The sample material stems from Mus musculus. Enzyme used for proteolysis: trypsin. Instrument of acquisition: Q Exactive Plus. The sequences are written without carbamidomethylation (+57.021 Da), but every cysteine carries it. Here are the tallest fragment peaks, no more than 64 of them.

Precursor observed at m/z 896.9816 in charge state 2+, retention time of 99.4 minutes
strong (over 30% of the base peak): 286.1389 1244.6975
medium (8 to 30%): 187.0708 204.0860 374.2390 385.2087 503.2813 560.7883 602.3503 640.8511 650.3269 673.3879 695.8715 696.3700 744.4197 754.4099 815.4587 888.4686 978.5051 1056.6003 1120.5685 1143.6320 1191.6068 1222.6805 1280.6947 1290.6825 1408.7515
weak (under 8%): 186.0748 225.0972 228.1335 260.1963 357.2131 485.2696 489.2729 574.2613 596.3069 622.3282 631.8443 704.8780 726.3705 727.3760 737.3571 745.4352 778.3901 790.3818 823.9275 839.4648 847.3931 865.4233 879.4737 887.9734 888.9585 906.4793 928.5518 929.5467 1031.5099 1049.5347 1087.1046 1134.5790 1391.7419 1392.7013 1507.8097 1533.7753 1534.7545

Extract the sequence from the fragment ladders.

Neutral precursor mass: 1791.949 Da, from m/z 896.9816 at charge 2+.

The y series goes from the C-terminus, and its starting value is water plus a proton (19.018):
y2 260.1963: +241.1785 = a gap, perhaps K + L/I
y3 374.2390: +114.0427 = N
y4 503.2813: +129.0423 = E
y5 602.3503: +99.0690 = V
y6 673.3879: +71.0376 = A
y7 744.4197: +71.0318 = A
y8 815.4587: +71.0390 = A
y9 928.5518: +113.0931 = L/I
y10 1056.6003: +128.0485 = Q
y11 1143.6320: +87.0317 = S
y12 1280.6947: +137.0627 = H
y13 1408.7515: +128.0568 = Q
y14 1507.8097: +99.0582 = V
From the final y ion to the whole peptide (MH+): 285.15 = a gap, perhaps E + R, or V + W

b ions read from the N-terminal end; the starting point is a proton (1.007):
b 187.0708: +186.0635 = a gap, perhaps W, or A + D, or E + G
b 286.1389: +99.0681 = V
b 385.2087: +99.0698 = V
b 650.3269: +265.1182 = a gap, perhaps H + Q
b 737.3571: +87.0302 = S
b 865.4233: +128.0662 = Q
b 978.5051: +113.0818 = L/I
b 1049.5347: +71.0296 = A
b 1120.5685: +71.0338 = A
b 1191.6068: +71.0383 = A
b 1290.6825: +99.0757 = V
b 1533.7753: +243.0928 = a gap, perhaps D + Q, or E + N, or G + W
MH+ minus water minus the last b ion: 241.17 = a gap, perhaps K + L/I

What the steps support is <gap 186.0635>VVQHSQLAAAVEN<gap 241.1785>; they leave the rest open. Any L could be I.

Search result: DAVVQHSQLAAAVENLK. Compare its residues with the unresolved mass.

Gap 186.0635 -> DA (186.064)
Gap 241.1785 -> LK (241.179)
The peptide's calculated mass is 1791.948 Da.

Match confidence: 99%
What each peak is: 187.0708: b2, 225.0972: int HS, 228.1335: int VQ, 260.1963: y2, 286.1389: b3, 357.2131: y3-NH3, 374.2390: y3, 385.2087: b4, 485.2696: y4-H2O, 503.2813: y4, 560.7883: b11++, 596.3069: b12++, 602.3503: y5, 622.3282: a6, 631.8443: y12-H2O++, 640.8511: y12++, 650.3269: b6, 673.3879: y6, 695.8715: y13-H2O++, 696.3700: y13-NH3++, 704.8780: y13++, 737.3571: b7, 744.4197: y7, 754.4099: y14++, 815.4587: y8, 823.9275: b16++, 839.4648: y16++, 847.3931: b8-H2O, 865.4233: b8, 887.9734: precursor-H2O++, 888.4686: precursor-NH3++, 928.5518: y9, 978.5051: b9, 1049.5347: b10, 1056.6003: y10, 1120.5685: b11, 1143.6320: y11, 1191.6068: b12, 1280.6947: y12, 1290.6825: b13, 1391.7419: y13-NH3, 1408.7515: y13, 1507.8097: y14, 1533.7753: b15